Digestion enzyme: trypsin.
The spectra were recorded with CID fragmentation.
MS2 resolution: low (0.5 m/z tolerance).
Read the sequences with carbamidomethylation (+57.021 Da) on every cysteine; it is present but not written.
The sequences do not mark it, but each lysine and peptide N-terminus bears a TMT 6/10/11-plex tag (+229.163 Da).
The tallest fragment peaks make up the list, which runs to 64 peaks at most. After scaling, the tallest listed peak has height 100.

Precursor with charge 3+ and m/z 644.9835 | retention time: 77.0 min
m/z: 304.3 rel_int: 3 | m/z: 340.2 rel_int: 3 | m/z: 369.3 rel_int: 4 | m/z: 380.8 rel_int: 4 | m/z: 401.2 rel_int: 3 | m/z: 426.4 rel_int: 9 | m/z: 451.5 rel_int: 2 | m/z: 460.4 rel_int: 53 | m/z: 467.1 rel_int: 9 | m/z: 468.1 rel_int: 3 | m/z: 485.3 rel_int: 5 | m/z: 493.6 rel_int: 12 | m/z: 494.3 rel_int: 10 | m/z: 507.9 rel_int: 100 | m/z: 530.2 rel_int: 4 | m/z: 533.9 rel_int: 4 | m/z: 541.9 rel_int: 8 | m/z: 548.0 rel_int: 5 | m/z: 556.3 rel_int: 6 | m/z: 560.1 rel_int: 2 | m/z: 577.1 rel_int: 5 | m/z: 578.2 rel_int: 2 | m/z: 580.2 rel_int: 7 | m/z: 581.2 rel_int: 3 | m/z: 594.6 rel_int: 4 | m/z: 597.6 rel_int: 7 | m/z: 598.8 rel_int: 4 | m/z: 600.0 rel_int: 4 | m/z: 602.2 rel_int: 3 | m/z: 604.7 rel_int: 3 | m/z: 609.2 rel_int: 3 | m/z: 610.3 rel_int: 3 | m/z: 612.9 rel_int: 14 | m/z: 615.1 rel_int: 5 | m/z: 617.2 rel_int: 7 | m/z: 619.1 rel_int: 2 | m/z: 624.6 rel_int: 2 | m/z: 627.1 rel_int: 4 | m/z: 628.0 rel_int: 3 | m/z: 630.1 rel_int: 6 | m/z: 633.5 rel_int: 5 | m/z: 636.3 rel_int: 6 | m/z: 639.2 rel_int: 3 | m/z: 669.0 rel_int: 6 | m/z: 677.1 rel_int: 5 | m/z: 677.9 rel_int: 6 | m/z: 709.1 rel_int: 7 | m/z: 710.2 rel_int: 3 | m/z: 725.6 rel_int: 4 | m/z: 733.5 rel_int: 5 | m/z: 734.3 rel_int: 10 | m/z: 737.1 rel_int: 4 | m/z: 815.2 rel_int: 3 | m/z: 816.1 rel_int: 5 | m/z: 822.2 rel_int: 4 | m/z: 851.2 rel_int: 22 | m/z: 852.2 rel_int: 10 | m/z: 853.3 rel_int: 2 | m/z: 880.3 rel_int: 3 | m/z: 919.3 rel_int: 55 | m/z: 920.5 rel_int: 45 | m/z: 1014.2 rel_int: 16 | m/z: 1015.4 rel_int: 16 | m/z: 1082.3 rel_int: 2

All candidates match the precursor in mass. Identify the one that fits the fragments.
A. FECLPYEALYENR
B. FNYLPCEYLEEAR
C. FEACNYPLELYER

Option C: FEACNYPLELYER. The counts of b and y ions that match are 2 for A, 1 for B and 14 for C.

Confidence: 0.99
Annotated peaks:
467.1  y3+ +YER
580.2  y4+ +L
709.1  y5+ +E
822.2  y6+ +L
919.3  y7+ +P
460.4  y7++
1082.3  y8+ +Y
577.1  b3+ +FEA
737.1  b4+ +C
851.2  b5+ +N
1014.2  b6+ +Y
507.9  b6++
612.9  b8++ +PL
734.3  b10++ +EL
468.1  y3+ iso1
578.2  b3+ iso1
581.2  y4+ iso1
710.2  y5+ iso1
852.2  b5+ iso1